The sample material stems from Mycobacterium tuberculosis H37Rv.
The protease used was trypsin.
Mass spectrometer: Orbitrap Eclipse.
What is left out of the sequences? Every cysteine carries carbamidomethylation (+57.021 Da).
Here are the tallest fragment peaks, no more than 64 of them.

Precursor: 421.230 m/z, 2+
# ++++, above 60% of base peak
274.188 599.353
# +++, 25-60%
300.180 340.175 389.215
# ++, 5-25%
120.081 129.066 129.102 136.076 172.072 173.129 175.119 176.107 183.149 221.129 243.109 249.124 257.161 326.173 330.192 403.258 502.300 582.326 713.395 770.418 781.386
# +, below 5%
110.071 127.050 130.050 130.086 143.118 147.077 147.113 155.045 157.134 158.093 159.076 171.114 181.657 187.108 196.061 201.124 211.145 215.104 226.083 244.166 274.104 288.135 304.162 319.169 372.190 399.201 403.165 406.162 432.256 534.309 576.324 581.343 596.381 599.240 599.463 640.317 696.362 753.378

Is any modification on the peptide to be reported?
The answer is no.

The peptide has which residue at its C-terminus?
It is arginine (R).

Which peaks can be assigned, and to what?
129.066 -> b2; 158.093 -> y1-NH3; 172.072 -> int(GN); 175.119 -> y1; 183.149 -> int(PL-CO); 187.108 -> int(DV-CO); 211.145 -> int(PL); 215.104 -> int(DV); 226.083 -> b3-NH3; 243.109 -> b3; 257.161 -> y2-NH3; 274.188 -> y2; 300.180 -> y5++; 326.173 -> int(PLD); 372.190 -> y3-NH3; 389.215 -> y3; 502.300 -> y4; 581.343 -> y5-H2O; 582.326 -> y5-NH3; 599.353 -> y5; 713.395 -> y6; 770.418 -> y7

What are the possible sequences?
AGNPLDVR
Estimated confidence: 0.99